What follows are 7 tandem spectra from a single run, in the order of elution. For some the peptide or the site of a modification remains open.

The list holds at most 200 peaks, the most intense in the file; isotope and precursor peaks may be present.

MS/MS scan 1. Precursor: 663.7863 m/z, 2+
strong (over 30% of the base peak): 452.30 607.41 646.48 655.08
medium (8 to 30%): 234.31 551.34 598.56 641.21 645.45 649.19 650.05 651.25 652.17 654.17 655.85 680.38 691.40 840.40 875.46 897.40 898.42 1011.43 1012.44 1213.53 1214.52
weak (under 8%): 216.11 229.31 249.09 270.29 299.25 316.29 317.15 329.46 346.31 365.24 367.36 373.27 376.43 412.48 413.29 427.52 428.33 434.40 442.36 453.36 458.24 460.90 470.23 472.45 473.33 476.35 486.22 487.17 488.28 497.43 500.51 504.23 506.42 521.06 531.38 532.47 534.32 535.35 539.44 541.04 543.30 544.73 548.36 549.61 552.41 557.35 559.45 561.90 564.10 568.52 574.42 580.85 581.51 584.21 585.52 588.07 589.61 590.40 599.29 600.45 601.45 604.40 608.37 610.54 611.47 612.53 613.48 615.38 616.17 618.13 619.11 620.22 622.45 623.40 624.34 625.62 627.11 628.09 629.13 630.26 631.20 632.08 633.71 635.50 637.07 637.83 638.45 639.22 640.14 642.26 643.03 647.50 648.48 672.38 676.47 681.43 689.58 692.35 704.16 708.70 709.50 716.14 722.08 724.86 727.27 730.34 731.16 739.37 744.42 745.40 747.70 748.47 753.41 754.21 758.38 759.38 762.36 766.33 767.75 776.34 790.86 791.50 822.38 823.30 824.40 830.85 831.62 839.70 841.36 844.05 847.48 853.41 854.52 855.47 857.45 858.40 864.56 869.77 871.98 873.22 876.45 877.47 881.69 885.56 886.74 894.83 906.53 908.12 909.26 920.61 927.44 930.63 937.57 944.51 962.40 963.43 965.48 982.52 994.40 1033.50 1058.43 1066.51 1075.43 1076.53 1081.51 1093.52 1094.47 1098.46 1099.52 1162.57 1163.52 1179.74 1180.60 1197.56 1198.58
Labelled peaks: 234.31 y_2, 365.24 y_3, 452.30 y_4, 551.34 y_5, 680.38 y_6, 840.40 y_7, 897.40 y_8, 1011.43 y_9, 1098.46 y_10, 1213.53 y_11, 607.41 y_11^2, 316.29 b_3, 776.34 b_7, 875.46 b_8, 962.40 b_9, 1093.52 b_10, 1180.60 b_11, 822.38 y_7-H2O, 470.23 b_5-NH3, 858.40 b_8-NH3, 1075.43 b_10-H2O, 1163.52 b_11-NH3, 655.08 precursor-H2O^2, 453.36 y_4 13C, 552.41 y_5 13C, 681.43 y_6 13C, 841.36 y_7 13C, 876.45 b_8 13C, 898.42 y_8 13C, 1012.44 y_9 13C, 1099.52 y_10 13C, 1214.52 y_11 13C
Peptide candidates:
- IN[Deamidated]SNGC[Carbamidomethyl]EVSMSK (very likely, 90%)
- INSN[Deamidated]GC[Carbamidomethyl]EVSMSK (long shot, 5%)
Precursor error: -0.8 ppm; Backbone bonds with an ion: 11 of 11; Precursor neutral mass: 1325.558 Da; Stretches of unproven order: none

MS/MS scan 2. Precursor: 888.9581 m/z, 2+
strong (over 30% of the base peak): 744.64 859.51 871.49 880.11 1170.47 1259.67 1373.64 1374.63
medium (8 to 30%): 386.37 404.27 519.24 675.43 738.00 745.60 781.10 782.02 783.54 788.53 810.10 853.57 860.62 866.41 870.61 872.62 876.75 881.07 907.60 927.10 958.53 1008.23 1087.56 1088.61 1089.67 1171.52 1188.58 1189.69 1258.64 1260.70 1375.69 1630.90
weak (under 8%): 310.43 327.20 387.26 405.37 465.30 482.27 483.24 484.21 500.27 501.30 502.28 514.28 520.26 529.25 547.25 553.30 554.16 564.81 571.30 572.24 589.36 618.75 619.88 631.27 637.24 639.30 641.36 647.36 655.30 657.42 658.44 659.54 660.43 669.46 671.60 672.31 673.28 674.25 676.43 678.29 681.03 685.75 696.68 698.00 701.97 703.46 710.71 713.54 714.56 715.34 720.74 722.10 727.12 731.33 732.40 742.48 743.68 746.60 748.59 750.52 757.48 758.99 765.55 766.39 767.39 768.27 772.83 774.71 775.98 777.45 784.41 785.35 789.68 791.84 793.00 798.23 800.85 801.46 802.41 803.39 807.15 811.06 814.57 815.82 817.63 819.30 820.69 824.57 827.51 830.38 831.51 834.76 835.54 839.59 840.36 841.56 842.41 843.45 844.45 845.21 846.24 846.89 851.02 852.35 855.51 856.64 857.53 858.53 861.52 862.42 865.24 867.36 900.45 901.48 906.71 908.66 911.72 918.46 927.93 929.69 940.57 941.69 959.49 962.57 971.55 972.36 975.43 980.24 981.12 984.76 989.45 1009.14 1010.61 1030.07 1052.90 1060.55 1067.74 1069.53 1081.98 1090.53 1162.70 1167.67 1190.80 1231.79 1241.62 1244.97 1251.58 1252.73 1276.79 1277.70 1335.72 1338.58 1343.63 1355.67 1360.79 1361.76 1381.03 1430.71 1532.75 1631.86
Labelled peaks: 404.27 y_4, 519.24 y_5, 675.43 y_6, 788.53 y_7, 859.51 y_8, 958.53 y_9, 1087.56 y_10, 1188.58 y_11, 1259.67 y_12, 1360.79 y_13, 738.00 y_14^2, 810.10 y_16^2, 819.30 b_9, 918.46 b_10, 989.45 b_11, 1258.64 b_13, 1373.64 b_14, 1430.71 b_15, 1630.90 b_17, 940.57 y_9-H2O, 1069.53 y_10-H2O, 500.27 b_6-H2O, 571.30 b_7-H2O, 672.31 b_8-H2O, 673.28 b_8-NH3, 1355.67 b_14-H2O, 880.11 precursor-H2O^2, 405.37 y_4 13C, 520.26 y_5 13C, 676.43 y_6 13C, 789.68 y_7 13C, 860.62 y_8 13C, 959.49 y_9 13C, 1088.61 y_10 13C, 1189.69 y_11 13C, 1260.70 y_12 13C, 1361.76 y_13 13C, 1374.63 b_14 13C, 1631.86 b_17 13C
Peptide candidates:
- SAGSNTATEVAIRN[Deamidated]GTVK (near certain, 99%)
Precursor error: +0.2 ppm; Backbone bonds with an ion: 14 of 17; Precursor neutral mass: 1775.902 Da; Stretches of unproven order: S1-A2, G3-S4, T16-V17

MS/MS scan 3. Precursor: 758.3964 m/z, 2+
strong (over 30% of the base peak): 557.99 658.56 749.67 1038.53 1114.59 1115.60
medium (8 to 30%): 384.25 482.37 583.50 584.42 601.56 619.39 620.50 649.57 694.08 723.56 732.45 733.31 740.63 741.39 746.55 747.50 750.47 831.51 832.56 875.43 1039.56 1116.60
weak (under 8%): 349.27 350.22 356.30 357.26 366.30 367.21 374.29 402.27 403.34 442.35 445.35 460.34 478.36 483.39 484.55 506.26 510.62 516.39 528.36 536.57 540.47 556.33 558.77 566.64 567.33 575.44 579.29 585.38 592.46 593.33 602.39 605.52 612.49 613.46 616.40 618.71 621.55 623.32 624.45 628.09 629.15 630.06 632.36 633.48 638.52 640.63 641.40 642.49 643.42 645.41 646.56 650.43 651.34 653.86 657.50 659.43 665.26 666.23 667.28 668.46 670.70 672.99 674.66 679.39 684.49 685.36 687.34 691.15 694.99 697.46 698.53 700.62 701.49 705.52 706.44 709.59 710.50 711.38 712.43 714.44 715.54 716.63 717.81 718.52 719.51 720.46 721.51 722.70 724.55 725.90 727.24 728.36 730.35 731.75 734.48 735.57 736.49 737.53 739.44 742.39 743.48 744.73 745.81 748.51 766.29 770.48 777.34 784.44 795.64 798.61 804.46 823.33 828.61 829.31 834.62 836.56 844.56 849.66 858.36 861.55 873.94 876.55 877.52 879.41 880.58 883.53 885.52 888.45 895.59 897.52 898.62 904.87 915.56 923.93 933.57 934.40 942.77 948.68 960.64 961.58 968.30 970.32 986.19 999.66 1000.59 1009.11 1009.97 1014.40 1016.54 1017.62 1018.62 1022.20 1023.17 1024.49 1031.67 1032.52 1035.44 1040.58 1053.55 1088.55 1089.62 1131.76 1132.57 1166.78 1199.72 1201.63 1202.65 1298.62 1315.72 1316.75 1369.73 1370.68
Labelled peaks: 445.35 y_4, 619.39 y_5, 732.45 y_6, 831.51 y_7, 1114.59 y_10, 557.99 y_10^2, 1201.63 y_11, 601.56 y_11^2, 1315.72 y_13, 658.56 y_13^2, 402.27 b_5, 556.33 b_7, 685.36 b_8, 784.44 b_9, 897.52 b_10, 1369.73 b_14, 649.57 y_13-H2O^2, 384.25 b_5-H2O, 749.67 precursor-H2O^2, 403.34 b_5 13C, 733.31 y_6 13C, 832.56 y_7 13C, 1115.60 y_10 13C, 1202.65 y_11 13C, 1316.75 y_13 13C, 1370.68 b_14 13C
Peptide candidates:
- SIGGSPGEVIC[Propionamide]QVAK (likely, 70%)
- another sequence or form (long shot, 30%)
Precursor neutral mass: 1514.778 Da

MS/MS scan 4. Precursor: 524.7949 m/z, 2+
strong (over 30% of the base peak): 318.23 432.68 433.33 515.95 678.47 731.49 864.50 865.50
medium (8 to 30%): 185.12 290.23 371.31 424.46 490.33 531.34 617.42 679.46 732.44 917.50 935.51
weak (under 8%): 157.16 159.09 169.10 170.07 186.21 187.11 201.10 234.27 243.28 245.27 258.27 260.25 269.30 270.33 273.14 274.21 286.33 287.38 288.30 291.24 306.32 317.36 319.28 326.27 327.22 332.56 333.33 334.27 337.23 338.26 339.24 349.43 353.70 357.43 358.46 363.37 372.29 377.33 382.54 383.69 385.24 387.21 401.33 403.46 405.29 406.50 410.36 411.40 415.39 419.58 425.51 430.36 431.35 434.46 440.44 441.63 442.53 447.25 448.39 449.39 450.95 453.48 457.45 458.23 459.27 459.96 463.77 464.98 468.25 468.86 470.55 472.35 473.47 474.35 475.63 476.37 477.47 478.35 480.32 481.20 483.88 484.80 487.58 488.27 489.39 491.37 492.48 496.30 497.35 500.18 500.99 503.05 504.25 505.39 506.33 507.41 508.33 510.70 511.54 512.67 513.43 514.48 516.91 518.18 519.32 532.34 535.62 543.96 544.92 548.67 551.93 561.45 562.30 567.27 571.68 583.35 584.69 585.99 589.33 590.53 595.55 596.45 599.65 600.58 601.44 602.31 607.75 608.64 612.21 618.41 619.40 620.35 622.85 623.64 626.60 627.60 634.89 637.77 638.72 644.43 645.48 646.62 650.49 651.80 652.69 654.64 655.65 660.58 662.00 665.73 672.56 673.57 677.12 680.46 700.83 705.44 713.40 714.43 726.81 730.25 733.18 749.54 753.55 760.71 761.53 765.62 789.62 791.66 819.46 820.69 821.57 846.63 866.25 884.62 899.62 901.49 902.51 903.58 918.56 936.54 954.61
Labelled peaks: 317.36 y_3, 531.34 y_5, 678.47 y_6, 864.50 y_7, 432.68 y_7^2, 935.51 y_8, 185.12 b_2, 371.31 b_3, 617.42 b_5, 732.44 b_6, 902.51 b_8, 917.50 y_8-H2O, 157.16 a_2, 490.33 a_4, 515.95 precursor-H2O^2, 159.09 W immonium, 372.29 b_3 13C, 532.34 y_5 13C, 618.41 b_5 13C, 679.46 y_6 13C, 865.50 y_7 13C, 903.58 b_8 13C, 936.54 y_8 13C
Peptide candidates:
- IAWFVN[Deamidated]GIK (likely, 80%)
- another sequence or form (long shot, 20%)
Precursor neutral mass: 1047.575 Da

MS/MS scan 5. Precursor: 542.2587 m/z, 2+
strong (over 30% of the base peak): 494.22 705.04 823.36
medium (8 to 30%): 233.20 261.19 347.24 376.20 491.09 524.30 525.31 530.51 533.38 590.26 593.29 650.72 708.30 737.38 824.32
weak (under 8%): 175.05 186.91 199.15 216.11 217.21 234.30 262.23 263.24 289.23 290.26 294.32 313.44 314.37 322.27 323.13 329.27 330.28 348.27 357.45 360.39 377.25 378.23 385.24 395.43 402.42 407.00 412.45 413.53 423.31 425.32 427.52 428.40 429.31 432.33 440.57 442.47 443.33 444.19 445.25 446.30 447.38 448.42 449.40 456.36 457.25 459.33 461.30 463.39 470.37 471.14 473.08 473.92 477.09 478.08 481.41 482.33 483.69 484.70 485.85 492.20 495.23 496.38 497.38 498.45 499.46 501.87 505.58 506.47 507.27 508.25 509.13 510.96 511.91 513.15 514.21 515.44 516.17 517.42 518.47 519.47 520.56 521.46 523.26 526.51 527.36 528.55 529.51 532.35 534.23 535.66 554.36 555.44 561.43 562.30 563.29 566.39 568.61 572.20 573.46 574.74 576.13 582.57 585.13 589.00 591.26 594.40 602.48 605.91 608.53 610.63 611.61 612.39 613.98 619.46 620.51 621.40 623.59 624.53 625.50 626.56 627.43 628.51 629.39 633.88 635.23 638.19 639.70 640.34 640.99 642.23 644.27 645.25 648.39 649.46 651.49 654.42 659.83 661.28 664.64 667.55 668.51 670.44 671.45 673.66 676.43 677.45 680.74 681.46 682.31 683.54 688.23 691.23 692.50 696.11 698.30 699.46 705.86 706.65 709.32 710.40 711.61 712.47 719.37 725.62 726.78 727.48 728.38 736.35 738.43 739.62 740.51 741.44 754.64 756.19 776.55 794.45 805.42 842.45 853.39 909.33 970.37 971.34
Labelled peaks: 347.24 y_3, 494.22 y_4, 593.29 y_5, 708.30 y_6, 823.36 y_7, 970.37 y_8, 261.19 b_2, 376.20 b_3, 491.09 b_4, 590.26 b_5, 737.38 b_6, 909.33 b_8, 572.20 b_5-H2O, 719.37 b_6-H2O, 233.20 a_2, 562.30 a_5, 533.38 precursor-H2O^2, 377.25 b_3 13C, 492.20 b_4 13C, 495.23 y_4 13C, 591.26 b_5 13C, 594.40 y_5 13C, 738.43 b_6 13C, 824.32 y_7 13C, 971.34 y_8 13C
Peptide candidates:
- LFN[Deamidated]DVFGDR (near certain, 99%)
Precursor error: -0.4 ppm; Backbone bonds with an ion: 7 of 8; Precursor neutral mass: 1082.503 Da; Stretches of unproven order: G7-D8

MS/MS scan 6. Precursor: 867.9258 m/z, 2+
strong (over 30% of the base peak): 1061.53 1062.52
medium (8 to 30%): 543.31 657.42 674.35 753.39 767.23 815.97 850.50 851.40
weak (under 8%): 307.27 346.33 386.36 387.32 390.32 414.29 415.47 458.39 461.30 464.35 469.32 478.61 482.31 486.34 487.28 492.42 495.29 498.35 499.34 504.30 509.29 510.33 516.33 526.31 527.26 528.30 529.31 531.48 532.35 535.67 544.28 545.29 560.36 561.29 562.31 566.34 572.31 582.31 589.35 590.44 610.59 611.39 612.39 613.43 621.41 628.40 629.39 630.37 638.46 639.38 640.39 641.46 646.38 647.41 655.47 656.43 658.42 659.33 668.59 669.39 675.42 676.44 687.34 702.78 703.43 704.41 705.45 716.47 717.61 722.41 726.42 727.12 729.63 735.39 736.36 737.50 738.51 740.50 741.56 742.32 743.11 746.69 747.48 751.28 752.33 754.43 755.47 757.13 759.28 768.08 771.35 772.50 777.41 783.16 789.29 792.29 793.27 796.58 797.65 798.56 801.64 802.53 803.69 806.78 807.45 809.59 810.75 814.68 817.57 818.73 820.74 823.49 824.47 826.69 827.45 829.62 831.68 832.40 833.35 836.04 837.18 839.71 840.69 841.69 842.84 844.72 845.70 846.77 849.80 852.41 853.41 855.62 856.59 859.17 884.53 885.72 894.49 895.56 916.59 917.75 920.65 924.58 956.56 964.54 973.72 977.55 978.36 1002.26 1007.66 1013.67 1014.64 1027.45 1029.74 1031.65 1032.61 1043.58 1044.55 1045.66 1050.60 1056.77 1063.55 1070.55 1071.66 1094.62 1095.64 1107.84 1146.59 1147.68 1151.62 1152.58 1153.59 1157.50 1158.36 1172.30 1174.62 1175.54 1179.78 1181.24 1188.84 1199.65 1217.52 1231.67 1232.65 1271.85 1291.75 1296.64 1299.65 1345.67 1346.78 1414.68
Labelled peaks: 589.35 y_5, 704.41 y_6, 851.40 y_7, 1061.53 y_9, 1231.67 y_11, 674.35 b_6, 833.35 y_7-H2O, 1044.55 y_9-NH3, 543.31 b_5-H2O, 656.43 b_6-H2O, 657.42 b_6-NH3, 753.39 b_7-H2O, 646.38 a_6, 859.17 precursor-H2O^2, 590.44 y_5 13C, 658.42 b_6-NH3 13C, 675.42 b_6 13C, 705.45 y_6 13C, 852.41 y_7 13C, 1045.66 y_9-NH3 13C, 1062.52 y_9 13C, 1232.65 y_11 13C
Peptide candidates:
- ELFNGIPIFDQN[Deamidated]GNR (very likely, 85%)
- ELFNGIPIFDQ[Deamidated]NGNR (long shot, 5%)
Precursor error: -0.1 ppm; Backbone bonds with an ion: 5 of 14; Precursor neutral mass: 1733.837 Da; Stretches of unproven order: E1-N4, G5-I6, P7-I8, Q11-R15

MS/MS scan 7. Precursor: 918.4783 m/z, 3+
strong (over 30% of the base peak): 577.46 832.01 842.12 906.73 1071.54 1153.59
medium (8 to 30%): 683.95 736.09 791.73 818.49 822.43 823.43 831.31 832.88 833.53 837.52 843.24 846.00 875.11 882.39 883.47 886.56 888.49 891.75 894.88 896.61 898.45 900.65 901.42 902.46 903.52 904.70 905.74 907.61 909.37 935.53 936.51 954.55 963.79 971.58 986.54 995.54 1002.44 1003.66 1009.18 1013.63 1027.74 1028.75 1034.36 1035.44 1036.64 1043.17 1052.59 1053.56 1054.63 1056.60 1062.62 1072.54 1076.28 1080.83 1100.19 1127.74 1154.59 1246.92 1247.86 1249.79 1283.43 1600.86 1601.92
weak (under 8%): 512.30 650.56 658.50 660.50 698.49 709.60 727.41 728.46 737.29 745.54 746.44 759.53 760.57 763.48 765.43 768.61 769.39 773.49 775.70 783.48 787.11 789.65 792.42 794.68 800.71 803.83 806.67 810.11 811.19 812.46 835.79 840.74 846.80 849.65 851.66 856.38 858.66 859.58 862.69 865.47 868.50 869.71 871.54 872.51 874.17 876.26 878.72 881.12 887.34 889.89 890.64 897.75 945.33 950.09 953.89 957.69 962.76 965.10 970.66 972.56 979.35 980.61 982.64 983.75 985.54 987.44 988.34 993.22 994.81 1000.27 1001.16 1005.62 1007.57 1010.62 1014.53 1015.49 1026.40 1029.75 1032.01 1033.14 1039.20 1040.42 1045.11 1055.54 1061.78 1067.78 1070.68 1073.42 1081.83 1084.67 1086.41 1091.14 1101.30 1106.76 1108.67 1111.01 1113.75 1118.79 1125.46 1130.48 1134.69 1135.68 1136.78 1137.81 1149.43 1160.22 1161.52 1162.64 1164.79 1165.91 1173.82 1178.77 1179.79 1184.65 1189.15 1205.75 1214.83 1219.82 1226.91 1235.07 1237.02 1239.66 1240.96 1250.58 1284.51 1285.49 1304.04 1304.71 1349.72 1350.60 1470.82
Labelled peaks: 773.49 y_6, 888.49 y_7, 1056.60 y_9, 1153.59 y_10, 577.46 y_10^2, 842.12 y_15^2, 891.75 y_16^2, 971.58 y_17^2, 1028.75 y_18^2, 698.49 b_7, 812.46 b_8, 1071.54 b_10, 683.95 b_13^2, 1600.86 b_15, 954.55 b_9-H2O, 1072.54 b_10 13C, 1154.59 y_10 13C, 1601.92 b_15 13C
Peptide candidates:
- LGESVVLNC[Carbamidomethyl]VPPTSFPPADVEWVLK (very likely, 90%)
Precursor error: -0.6 ppm; Backbone bonds with an ion: 9 of 24; Precursor neutral mass: 2752.413 Da; Stretches of unproven order: L1-L7, P11-T13, S14-F15, P17-A18, V20-K25

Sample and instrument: The sample was prepared from Magallana gigas. Recorded for this sample: material: gill mitochondria; extract: phosphoprotein-enriched mitochondrial proteins. Protein digestion was performed with trypsin. Peptide fragmentation: CID. Fragments were measured at unit resolution, so match them within 0.5 m/z.